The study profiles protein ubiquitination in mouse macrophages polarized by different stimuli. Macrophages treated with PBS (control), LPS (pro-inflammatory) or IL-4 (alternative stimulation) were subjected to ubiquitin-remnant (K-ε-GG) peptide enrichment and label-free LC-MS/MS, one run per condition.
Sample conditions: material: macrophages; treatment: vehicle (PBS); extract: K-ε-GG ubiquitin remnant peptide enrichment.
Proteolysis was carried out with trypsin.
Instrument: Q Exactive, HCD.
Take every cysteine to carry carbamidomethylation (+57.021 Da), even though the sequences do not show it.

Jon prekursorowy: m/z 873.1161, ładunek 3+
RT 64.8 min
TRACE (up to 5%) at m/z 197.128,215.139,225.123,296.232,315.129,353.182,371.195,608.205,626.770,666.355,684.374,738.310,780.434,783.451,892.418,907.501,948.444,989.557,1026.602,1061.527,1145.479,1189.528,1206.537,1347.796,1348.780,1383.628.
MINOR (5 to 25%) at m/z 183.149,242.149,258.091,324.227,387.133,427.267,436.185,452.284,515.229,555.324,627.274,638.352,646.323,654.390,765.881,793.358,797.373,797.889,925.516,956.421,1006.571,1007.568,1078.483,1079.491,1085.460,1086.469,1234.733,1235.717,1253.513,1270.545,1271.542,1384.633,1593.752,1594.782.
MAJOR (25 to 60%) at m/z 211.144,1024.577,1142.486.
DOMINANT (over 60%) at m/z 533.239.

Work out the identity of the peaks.
436.185 → y3
533.239 → y4
646.323 → y5
793.358 → y6
956.421 → y7
1085.460 → y8
1142.486 → y9
1270.545 → y10
1383.628 → y11
1593.752 → y13
371.195 → b3
684.374 → b5
925.516 → b8
1024.577 → b9
1347.796 → b12
515.229 → y4-18
892.418 → y7-64
1078.483 → y9-64
1253.513 → y10-17
626.770 → y10-18(2+)
225.123 → b2-18
353.182 → b3-18
666.355 → b5-18
780.434 → b6-17
907.501 → b8-18
1006.571 → b9-18
215.139 → a2
183.149 → int. PL-28
197.128 → int. VP
211.144 → int. PL
242.149 → int. LQ
258.091 → int. PC
315.129 → int. QGE
324.227 → int. PLI
387.133 → int. PCE
427.267 → int. K(+114.04)AI
452.284 → int. PLIQ
555.324 → int. LQK(+114.04)A
638.352 → int. PLIQGE
627.274 → y10-18(2+)+i
1007.568 → b9-18+i
1079.491 → y9-64+i
1086.469 → y8+i
1271.542 → y10+i
1384.633 → y11+i

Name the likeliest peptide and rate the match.
ELQK(+114.04)AIGAVPLIQGEYM(+15.99)IPCEK
ID confidence: 99%

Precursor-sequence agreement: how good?
The deviation from the calculated m/z of 873.1170 is -1.0 ppm.

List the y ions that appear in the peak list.
y3, y4, y5, y6, y7, y8, y9, y10, y11 and y13.

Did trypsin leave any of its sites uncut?
None were missed.